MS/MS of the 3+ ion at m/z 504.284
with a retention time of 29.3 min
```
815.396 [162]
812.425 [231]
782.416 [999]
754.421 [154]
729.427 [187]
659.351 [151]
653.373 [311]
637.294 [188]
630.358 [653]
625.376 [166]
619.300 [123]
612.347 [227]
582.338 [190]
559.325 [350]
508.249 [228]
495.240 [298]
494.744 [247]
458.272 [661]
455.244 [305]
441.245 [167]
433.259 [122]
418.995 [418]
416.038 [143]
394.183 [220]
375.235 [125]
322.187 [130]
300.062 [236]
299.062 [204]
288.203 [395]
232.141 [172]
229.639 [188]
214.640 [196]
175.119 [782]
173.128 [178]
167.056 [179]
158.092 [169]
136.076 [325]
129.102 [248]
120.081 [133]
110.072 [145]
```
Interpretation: LRTPGGAEVATPSVR, firm
Theoretical neutral mass: 1509.8263 Da; Cleavages seen: 7 of 14; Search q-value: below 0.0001; Protein match: Geranylgeranyl hydrogenase (FRAAL1169, Q0RRI8); Residues: 120-134; Precursor neutral mass: 1509.830 Da
Peaks accounted for: y1 = 175.119, y4 = 458.272, y4 2+ = 229.639, y5 = 559.325, y6 = 630.358, y7 = 729.427, b6 = 582.338, b7 = 653.373, b8 = 782.416, b9 2+ = 441.245, y1-NH3 = 158.092, y6-H2O = 612.347, a7 = 625.376, a8 = 754.421
Another precursor seems to contribute: YRIPESQEGEFR (3+), giving y2 = 322.187, b3 = 433.259, y4 = 508.249, y5 = 637.294, b5 = 659.351

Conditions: The sample was obtained from Frankia alni ACN14a. The sample: strain: ACN14a. Enzyme used for proteolysis: trypsin. The instrument used was Q Exactive.